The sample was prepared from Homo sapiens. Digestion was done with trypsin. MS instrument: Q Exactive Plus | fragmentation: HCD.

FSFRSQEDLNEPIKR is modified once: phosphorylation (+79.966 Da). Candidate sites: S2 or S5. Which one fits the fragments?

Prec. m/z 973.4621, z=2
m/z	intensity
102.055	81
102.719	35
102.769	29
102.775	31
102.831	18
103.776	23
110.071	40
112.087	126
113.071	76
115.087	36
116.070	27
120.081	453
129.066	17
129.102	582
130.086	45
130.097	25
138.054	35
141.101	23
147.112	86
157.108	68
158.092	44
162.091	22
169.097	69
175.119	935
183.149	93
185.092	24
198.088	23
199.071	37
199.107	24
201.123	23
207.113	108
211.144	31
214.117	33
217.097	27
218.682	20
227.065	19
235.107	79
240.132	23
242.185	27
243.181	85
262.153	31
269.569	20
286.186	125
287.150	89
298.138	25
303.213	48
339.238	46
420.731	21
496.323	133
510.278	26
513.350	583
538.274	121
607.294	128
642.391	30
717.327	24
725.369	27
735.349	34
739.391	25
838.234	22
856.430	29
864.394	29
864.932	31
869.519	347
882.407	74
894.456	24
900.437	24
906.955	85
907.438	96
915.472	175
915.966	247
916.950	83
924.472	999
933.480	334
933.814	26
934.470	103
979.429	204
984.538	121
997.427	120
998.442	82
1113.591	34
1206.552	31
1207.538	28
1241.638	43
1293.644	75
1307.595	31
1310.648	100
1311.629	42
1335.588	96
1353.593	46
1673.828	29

On the basis of b2 at 235.107 and b4 at 538.274, the site that fits is S5, not S2. The modified site is S5, giving FSFRS[Phospho]QEDLNEPIKR.

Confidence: 0.98
Matched peaks:
ion	m/z
y1	175.12
y2	303.21
y4	513.35
y5	642.39
y7	869.52
y8	984.54
y9	1113.59
y10	1241.64
b2	235.11
b4	538.27
y1-H2O	157.11
y1-NH3	158.09
y2-NH3	286.19
y4-NH3	496.32
b2-H2O	217.10
b5-H3PO4	607.29
b6-H3PO4	735.35
b7-H3PO4	864.39
b8-H3PO4	979.43
b10-H3PO4	1206.55
b11-H3PO4	1335.59
b14-H3PO4	1673.83
a2	207.11
a4	510.28
p-H3PO4++	924.47
int PI-CO	183.15
int PI	211.14
int IK	242.19
int PIK	339.24
E immonium	102.06
R-NH3 immonium	112.09
F immonium	120.08